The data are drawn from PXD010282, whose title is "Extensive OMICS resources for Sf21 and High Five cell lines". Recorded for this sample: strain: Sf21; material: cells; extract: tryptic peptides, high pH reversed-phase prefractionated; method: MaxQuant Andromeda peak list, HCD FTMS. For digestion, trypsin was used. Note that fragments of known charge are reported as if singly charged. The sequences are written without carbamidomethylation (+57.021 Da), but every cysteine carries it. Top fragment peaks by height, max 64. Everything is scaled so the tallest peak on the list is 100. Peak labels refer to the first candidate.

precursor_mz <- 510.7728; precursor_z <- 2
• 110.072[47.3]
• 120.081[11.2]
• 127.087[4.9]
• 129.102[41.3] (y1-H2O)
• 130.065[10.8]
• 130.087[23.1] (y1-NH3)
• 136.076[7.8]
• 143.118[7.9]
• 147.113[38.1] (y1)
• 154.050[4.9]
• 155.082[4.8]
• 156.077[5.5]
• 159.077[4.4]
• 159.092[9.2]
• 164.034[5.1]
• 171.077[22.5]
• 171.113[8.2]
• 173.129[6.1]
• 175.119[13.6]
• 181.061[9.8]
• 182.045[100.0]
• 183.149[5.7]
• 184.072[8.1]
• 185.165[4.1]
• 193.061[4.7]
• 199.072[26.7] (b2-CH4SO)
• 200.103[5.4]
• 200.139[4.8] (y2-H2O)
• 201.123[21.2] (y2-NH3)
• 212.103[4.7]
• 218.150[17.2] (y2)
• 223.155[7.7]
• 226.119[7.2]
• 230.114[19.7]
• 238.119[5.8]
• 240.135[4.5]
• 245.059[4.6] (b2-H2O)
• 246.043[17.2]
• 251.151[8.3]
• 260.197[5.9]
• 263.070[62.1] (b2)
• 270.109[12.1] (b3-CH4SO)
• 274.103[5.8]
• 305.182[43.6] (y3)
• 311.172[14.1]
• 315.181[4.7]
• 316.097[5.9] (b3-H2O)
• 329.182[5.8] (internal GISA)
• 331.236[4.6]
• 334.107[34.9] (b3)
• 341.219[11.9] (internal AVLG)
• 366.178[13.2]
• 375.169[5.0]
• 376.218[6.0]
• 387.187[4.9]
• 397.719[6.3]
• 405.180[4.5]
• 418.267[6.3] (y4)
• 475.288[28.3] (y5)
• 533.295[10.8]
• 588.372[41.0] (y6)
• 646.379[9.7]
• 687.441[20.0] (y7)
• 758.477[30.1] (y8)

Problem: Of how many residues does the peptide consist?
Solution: Residue count: 10.

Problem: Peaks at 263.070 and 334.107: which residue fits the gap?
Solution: The gap comes to 71.037. The residue that fits is alanine (A), residue mass 71.037.

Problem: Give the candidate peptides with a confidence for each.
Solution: DM[+15.9949]AVLGISAK
Est. probability: 0.99

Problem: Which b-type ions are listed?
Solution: b2 and b3.

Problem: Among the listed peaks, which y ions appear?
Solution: y1, y2, y3, y4, y5, y6, y7 and y8.

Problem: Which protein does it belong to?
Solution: Exocyst complex component (LOC118264043, A0A9R0CX80, Spodoptera frugiperda), residues 224 to 233 (shared; other genes: 1).

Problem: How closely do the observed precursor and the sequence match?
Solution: That is an error of -1.1 ppm, since the calculated m/z is 510.7733.